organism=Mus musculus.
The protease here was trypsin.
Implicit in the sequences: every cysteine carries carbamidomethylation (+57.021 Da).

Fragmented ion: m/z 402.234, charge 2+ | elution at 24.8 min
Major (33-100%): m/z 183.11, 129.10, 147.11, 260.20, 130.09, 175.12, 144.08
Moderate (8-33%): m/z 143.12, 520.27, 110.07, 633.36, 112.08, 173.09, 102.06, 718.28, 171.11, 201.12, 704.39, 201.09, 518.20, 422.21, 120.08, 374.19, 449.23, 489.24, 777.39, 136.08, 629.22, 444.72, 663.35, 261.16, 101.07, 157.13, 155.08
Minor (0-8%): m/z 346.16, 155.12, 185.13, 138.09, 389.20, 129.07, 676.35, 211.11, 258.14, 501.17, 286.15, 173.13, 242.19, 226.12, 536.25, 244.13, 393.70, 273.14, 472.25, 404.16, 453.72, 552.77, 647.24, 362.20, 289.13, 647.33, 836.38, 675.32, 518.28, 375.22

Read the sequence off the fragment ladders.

At charge 2+, a precursor m/z of 402.234 gives a neutral mass of 802.453 Da.

The y series is read from the C-terminus and starts from water plus a proton (19.018):
y1 147.11: +128.09 = K
y2 261.16: +114.05 = N
y3 362.20: +101.04 = T
y4 449.23: +87.03 = S
y5 520.27: +71.04 = A
y6 633.36: +113.09 = L/I
y7 704.39: +71.03 = A
Difference between MH+ and the last y ion: 99.07 = V

The match is the peptide VAIASTNK. Its calculated mass is 802.455 Da. Caveat: nothing in these steps tells L from I.

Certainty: secure
Fragment assignments: 147.11 -> y1; 261.16 -> y2; 362.20 -> y3; 449.23 -> y4; 520.27 -> y5; 633.36 -> y6; 704.39 -> y7; 171.11 -> b2; 129.10 -> y1-H2O; 130.09 -> y1-NH3; 244.13 -> y2-NH3; 143.12 -> a2